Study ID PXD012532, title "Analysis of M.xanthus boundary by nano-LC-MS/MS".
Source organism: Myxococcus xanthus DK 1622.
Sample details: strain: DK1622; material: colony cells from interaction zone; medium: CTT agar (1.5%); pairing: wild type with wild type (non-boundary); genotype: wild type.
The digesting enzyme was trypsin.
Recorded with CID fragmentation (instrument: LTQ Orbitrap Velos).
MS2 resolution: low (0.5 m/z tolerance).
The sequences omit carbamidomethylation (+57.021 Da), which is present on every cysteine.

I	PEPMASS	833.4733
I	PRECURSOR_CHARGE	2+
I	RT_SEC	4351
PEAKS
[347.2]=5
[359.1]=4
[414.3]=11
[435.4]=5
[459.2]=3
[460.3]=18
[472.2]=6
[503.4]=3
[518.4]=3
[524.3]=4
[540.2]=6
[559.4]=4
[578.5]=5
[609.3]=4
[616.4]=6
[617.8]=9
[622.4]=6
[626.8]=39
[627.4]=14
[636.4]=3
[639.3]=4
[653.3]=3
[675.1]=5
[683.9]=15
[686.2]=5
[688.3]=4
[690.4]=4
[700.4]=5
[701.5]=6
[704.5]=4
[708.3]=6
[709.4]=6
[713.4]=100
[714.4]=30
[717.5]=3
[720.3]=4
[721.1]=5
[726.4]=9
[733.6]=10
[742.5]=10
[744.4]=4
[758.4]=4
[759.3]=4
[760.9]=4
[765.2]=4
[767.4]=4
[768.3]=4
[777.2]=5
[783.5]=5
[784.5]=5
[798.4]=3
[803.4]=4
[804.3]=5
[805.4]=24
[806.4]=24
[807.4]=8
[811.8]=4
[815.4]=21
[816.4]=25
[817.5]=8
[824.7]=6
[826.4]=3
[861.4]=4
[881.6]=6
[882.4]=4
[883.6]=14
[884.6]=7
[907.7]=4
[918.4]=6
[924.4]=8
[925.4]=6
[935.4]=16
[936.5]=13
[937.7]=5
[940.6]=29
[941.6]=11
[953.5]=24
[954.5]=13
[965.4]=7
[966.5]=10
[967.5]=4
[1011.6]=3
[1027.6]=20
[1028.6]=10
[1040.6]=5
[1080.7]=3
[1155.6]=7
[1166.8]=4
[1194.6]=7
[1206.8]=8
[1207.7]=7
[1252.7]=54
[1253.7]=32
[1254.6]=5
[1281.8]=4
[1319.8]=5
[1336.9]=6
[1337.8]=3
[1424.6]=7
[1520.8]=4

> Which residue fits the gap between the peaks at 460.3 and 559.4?
The difference is 99.1, which corresponds to valine (V), residue mass 99.1.

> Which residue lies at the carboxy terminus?
R (arginine).

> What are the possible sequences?
1. LSVNPQSGGLPGVLATR [very strong, 99%]

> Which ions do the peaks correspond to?
y3+ 347.2, b4+ 414.3, y4+ 460.3, y5+ 559.4, y6+ 616.4, y13-H2O++ 617.8, b6-NH3+ 622.4, y13++ 626.8, b6+ 639.3, y14++ 683.9, y7+ 713.4, y7+ 13C 714.4, b7+ 726.4, y15++ 733.6, b8+ 783.5, y9+ 883.6, y9+ 13C 884.6, b10-H2O+ 935.4, y10+ 940.6, y10+ 13C 941.6, b10+ 953.5, b10+ 13C 954.5, y11+ 1027.6, y11+ 13C 1028.6, y12+ 1155.6, b13+ 1206.8, b13+ 13C 1207.7, y13+ 1252.7, y13+ 13C 1253.7, b14+ 1319.8

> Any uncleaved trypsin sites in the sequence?
Missed sites: 0.